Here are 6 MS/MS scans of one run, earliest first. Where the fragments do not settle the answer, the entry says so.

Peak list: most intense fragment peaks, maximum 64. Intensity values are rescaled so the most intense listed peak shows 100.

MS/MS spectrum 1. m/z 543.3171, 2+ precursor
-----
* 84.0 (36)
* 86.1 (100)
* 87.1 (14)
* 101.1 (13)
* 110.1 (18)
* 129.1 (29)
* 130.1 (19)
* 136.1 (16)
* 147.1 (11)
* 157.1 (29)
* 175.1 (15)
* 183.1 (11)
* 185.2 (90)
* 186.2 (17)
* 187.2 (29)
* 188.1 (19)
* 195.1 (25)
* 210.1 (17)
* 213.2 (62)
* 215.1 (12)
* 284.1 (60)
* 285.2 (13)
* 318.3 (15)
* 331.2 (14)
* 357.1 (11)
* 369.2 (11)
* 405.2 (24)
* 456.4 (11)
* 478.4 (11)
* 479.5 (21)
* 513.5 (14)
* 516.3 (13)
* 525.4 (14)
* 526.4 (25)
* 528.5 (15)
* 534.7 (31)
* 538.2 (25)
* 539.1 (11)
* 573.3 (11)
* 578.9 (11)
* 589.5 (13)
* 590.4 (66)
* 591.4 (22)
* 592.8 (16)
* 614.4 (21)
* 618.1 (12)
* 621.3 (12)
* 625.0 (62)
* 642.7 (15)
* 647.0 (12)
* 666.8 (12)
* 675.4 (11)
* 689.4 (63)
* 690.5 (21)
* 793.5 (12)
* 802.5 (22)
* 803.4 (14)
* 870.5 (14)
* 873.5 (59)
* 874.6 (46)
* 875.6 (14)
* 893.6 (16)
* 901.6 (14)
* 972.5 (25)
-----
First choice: IVALVGQSGGGK
Probability: 95%
Modifications: none; Cleavages seen: 8 of 11
Fragment matches: 147.1 (y1) | 318.3 (y4) | 405.2 (y5) | 590.4 (y7) | 689.4 (y8) | 802.5 (y9) | 873.5 (y10) | 972.5 (y11) | 213.2 (b2) | 284.1 (b3) | 129.1 (y1-H2O) | 187.2 (y2-NH3) | 516.3 (y6-NH3) | 573.3 (y7-NH3) | 195.1 (b2-H2O) | 478.4 (b5-H2O) | 185.2 (a2) | 369.2 (a4) | 525.4 (a6) | 534.7 (precursor-H2O²⁺) | 591.4 (y7 M+1) | 690.5 (y8 M+1) | 803.4 (y9 M+1)

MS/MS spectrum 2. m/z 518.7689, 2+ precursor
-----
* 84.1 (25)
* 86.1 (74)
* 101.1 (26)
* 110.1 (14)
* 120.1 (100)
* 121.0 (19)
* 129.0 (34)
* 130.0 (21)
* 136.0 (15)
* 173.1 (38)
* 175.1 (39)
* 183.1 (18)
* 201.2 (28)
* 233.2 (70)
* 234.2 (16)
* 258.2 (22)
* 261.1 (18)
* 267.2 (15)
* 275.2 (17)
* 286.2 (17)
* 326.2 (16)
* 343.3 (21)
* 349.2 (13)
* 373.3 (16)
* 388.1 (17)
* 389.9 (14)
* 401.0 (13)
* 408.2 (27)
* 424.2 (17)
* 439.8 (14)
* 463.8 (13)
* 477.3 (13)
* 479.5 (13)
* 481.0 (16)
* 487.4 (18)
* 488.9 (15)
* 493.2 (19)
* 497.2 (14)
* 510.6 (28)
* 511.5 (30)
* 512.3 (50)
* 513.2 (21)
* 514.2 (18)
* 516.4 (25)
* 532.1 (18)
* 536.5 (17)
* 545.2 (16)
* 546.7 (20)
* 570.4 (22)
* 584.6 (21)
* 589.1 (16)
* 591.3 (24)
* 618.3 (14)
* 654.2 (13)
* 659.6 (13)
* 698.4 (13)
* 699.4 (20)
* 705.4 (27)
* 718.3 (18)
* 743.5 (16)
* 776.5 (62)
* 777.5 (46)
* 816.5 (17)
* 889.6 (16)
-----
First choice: FLASDLDQK
Probability: 85%
Modifications: none; Cleavages seen: 5 of 8
Fragment matches: 275.2 (y2) | 618.3 (y5) | 705.4 (y6) | 776.5 (y7) | 889.6 (y8) | 261.1 (b2) | 129.0 (y1-H2O) | 233.2 (a2) | 86.1 (Imm-L/I)

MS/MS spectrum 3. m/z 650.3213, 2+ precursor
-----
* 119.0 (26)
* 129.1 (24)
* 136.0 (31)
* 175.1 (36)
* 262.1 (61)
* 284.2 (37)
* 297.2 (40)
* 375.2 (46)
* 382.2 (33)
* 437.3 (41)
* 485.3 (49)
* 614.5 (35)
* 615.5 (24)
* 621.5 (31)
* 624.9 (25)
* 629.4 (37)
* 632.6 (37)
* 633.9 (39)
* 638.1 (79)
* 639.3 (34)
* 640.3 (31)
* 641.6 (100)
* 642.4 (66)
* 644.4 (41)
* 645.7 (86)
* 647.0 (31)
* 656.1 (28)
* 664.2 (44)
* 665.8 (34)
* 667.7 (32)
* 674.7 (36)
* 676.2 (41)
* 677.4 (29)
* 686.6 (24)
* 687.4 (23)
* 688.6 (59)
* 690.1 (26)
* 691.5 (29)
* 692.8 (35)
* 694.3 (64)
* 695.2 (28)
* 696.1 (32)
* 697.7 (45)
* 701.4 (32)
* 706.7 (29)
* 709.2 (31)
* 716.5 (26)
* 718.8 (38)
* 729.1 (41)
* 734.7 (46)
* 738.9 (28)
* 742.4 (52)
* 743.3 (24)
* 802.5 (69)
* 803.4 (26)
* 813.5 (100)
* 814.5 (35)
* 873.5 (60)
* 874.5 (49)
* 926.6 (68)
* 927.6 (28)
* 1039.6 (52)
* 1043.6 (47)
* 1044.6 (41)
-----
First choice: QQGLASYDYVR
Probability: 65%
Fragment matches: 175.1 (y1) | 437.3 (y3) | 802.5 (y6) | 873.5 (y7) | 1043.6 (y9) | 297.2 (b3-NH3) | 641.6 (precursor-H2O²⁺) | 136.0 (Imm-Y) | 803.4 (y6 M+1)

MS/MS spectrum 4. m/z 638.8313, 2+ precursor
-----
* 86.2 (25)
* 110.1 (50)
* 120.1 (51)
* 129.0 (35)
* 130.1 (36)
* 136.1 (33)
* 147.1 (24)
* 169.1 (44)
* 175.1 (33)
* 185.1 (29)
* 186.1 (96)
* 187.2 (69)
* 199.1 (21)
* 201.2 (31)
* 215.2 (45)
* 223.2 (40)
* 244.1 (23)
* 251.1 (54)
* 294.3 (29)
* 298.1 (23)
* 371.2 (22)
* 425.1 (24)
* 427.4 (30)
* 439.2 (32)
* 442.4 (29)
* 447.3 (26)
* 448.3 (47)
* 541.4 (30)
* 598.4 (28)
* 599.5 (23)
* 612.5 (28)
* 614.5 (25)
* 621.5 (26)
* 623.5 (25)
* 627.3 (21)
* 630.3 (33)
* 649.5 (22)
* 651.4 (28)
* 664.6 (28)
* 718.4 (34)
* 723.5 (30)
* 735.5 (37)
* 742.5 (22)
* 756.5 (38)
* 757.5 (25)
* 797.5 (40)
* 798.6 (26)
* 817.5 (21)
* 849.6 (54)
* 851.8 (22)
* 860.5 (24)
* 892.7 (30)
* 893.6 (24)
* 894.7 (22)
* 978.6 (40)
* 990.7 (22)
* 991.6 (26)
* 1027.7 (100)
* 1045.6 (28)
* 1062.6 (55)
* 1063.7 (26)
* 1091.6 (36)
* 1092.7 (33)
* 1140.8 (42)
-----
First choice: GQLENAEQLFK
Probability: 98%
Modifications: none; Cleavages seen: 8 of 10
Fragment matches: 147.1 (y1) | 294.3 (y2) | 664.6 (y5) | 735.5 (y6) | 849.6 (y7) | 978.6 (y8) | 1091.6 (y9) | 186.1 (b2) | 742.5 (b7) | 169.1 (b2-NH3) | 630.3 (precursor-H2O²⁺) | 86.2 (Imm-L/I) | 120.1 (Imm-F)

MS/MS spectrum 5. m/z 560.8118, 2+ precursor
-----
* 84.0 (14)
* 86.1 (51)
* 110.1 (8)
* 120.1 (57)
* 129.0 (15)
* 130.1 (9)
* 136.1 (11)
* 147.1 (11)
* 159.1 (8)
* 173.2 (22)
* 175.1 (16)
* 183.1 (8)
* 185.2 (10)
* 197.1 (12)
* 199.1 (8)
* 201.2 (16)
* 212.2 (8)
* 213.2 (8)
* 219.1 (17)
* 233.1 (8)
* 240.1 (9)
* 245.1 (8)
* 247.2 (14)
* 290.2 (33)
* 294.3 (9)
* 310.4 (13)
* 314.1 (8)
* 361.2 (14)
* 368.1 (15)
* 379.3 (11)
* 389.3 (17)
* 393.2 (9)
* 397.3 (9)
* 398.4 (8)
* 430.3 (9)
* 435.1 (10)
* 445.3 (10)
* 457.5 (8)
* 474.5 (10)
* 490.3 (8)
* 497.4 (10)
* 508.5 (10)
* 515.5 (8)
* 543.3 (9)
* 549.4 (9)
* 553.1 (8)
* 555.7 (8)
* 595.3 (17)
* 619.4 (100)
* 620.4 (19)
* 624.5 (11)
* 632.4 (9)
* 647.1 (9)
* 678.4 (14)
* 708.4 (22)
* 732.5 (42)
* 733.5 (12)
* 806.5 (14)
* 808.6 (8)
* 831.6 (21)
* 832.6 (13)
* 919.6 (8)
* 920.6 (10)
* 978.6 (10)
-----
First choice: AAFVLPEFAR
Probability: 90%
Modifications: none; Cleavages seen: 6 of 9
Fragment matches: 175.1 (y1) | 393.2 (y3) | 619.4 (y5) | 310.4 (y5²⁺) | 732.5 (y6) | 831.6 (y7) | 978.6 (y8) | 290.2 (b3) | 389.3 (b4) | 86.1 (Imm-L/I) | 120.1 (Imm-F) | 620.4 (y5 M+1) | 733.5 (y6 M+1) | 832.6 (y7 M+1)

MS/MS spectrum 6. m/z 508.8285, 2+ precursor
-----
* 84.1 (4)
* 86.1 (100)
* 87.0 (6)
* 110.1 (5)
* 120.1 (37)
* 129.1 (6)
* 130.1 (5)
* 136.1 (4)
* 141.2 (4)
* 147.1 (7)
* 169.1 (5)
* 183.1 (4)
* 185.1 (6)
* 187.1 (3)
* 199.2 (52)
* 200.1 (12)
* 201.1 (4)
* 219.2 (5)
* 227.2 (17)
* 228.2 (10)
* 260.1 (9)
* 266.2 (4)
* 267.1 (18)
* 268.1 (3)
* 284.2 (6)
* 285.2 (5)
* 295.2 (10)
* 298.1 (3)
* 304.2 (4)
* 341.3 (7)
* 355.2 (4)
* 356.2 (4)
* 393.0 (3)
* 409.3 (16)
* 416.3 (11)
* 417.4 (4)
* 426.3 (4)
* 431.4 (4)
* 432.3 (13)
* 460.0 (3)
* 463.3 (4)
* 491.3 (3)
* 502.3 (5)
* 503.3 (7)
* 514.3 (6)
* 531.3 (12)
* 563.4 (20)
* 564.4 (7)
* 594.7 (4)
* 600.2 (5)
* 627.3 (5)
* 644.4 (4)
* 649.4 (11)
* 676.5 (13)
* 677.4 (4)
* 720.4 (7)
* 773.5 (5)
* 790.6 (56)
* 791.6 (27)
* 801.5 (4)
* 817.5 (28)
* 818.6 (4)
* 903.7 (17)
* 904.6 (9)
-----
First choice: ILNIFGVIK
Probability: 95%
Modifications: none; Cleavages seen: 7 of 8
Fragment matches: 147.1 (y1) | 260.1 (y2) | 416.3 (y4) | 563.4 (y5) | 676.5 (y6) | 790.6 (y7) | 903.7 (y8) | 227.2 (b2) | 129.1 (y1-H2O) | 773.5 (y7-NH3) | 199.2 (a2) | 426.3 (a4) | 120.1 (Imm-F) | 417.4 (y4 M+1) | 564.4 (y5 M+1) | 677.4 (y6 M+1) | 791.6 (y7 M+1) | 904.6 (y8 M+1)

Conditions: Enzyme: trypsin. Measurements were performed with Orbitrap Eclipse as the instrument. Expect fragment mass errors of up to 0.5 m/z.